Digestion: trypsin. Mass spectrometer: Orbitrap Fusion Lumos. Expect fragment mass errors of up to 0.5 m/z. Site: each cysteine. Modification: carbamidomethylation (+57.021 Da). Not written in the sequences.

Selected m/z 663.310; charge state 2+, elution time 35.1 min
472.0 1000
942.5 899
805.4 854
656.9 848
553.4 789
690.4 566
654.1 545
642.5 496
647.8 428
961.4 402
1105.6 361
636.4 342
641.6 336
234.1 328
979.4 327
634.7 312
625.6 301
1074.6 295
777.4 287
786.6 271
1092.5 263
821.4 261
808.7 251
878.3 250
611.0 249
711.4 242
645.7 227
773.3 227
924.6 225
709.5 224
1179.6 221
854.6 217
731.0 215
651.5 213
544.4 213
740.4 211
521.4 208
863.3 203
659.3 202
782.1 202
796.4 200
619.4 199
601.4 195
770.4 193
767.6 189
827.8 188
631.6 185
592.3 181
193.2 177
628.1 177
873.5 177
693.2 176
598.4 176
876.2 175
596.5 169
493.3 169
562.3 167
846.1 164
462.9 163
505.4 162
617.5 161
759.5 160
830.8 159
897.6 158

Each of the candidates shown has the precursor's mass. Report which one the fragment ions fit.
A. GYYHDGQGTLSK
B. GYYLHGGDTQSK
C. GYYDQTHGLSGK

Select A (GYYHDGQGTLSK). b and y ions matched to peaks: 17 for A, 10 for B and 8 for C.

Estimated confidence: 99%
What each peak is: 234.1 -> y2 +SK | 505.4 -> y5 +GTL | 690.4 -> y7 +GQ | 805.4 -> y8 +D | 942.5 -> y9 +H | 472.0 -> y9++ | 1105.6 -> y10 +Y | 553.4 -> y10++ | 634.7 -> y11++ +Y | 521.4 -> b4 | 636.4 -> b5 +D | 693.2 -> b6 +G | 821.4 -> b7 +Q | 878.3 -> b8 +G | 979.4 -> b9 +T | 1092.5 -> b10 +L | 1179.6 -> b11 +S | 961.4 -> b9-H2O | 1074.6 -> b10-H2O | 193.2 -> a2 | 493.3 -> a4 | 654.1 -> precursor-H2O++